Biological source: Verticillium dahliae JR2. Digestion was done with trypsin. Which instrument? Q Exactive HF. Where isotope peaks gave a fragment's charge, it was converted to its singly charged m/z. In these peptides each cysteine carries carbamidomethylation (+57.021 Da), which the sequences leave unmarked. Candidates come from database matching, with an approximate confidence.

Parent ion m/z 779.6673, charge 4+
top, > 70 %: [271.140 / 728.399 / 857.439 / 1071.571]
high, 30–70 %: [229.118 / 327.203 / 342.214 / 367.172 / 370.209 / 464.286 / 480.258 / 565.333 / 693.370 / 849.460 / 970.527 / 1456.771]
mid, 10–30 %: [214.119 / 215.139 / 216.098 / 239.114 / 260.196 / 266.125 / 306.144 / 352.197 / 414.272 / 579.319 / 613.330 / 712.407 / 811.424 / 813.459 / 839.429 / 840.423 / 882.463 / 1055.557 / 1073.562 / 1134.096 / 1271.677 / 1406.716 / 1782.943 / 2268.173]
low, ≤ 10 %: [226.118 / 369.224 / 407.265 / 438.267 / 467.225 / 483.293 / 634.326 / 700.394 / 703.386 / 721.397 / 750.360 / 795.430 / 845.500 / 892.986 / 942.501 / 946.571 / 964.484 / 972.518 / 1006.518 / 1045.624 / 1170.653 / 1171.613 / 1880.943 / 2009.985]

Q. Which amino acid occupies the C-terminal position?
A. K, lysine.

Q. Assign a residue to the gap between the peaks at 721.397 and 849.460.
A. The gap comes to 128.063. The residue that fits is glutamine (Q), residue mass 128.059.

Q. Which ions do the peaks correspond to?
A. y2 (260.20), y3 (407.27), y4 (464.29), y5 (565.33), y6 (728.40), y7 (857.44), y8 (970.53), y9 (1071.57), y10 (1170.65), y11 (1271.68), y13 (1456.77), y16 (1782.94), y17^2 (942.50), y22^2 (1134.10), b3 (271.14), b4 (370.21), b5 (483.29), b7 (721.40), b8 (849.46), b22^2 (1073.56), y7-H2O (839.43), y7-NH3 (840.42), b4-H2O (352.20), b7-H2O (703.39), a4 (342.21), internal VN (214.12), internal IT (215.14), internal GTG (216.10), internal QP (226.12), internal TH (239.11), internal HQ (266.13), internal TGF (306.14), internal NVI (327.20), internal THQ (367.17), internal ITHQ (480.26), internal PTKGQT (613.33)

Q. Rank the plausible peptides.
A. GVNVITHQPGTGATPTKGQTVTIEYTGFLK
ID confidence: near certain, 99%

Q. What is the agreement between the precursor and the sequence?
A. Against the calculated m/z of 779.6660, the error is +1.6 ppm.

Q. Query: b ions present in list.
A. b3, b4, b5, b7, b8 and b22.

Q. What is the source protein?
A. peptidylprolyl isomerase (VDGE_00423, A0A444S8M8), residues 38 to 67 (shared; other genes: 1).